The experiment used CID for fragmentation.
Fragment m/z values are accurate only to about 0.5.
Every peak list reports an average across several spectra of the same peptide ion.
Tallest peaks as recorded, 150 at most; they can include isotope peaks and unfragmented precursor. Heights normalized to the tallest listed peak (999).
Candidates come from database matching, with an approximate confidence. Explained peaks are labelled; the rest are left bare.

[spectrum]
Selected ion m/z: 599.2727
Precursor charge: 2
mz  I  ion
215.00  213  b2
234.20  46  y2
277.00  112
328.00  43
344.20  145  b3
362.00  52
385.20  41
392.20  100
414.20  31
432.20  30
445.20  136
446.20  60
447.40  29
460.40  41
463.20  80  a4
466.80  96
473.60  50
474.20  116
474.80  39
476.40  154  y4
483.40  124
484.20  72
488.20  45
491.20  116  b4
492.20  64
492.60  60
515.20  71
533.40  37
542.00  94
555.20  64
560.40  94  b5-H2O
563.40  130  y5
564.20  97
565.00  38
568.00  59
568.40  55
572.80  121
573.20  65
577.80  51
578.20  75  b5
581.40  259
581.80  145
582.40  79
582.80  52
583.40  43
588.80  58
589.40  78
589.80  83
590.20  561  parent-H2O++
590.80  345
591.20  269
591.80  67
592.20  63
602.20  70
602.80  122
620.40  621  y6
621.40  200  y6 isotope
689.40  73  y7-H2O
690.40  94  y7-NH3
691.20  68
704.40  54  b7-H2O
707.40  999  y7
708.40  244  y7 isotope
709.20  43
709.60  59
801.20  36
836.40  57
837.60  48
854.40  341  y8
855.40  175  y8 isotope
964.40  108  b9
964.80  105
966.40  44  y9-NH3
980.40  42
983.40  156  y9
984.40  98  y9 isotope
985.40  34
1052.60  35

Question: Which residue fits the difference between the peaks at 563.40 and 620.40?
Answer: Observed difference: 57.00. Matching residue: glycine (G). Residue mass: 57.02.

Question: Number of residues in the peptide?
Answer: Its length is 11 residues.

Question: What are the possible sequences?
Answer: VDEFSGSNQSK [high, 99%]

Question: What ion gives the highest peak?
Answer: m/z 707.40 represents y7, namely the last 7 residues (SGSNQSK), charge 1+.

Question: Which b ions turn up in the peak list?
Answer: b2, b3, b4, b5 and b9.

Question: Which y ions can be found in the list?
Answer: y2, y4, y5, y6, y7, y8 and y9.

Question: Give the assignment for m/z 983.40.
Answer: mz=983.40; ion=y9; description=the last 9 residues (EFSGSNQSK), charge 1+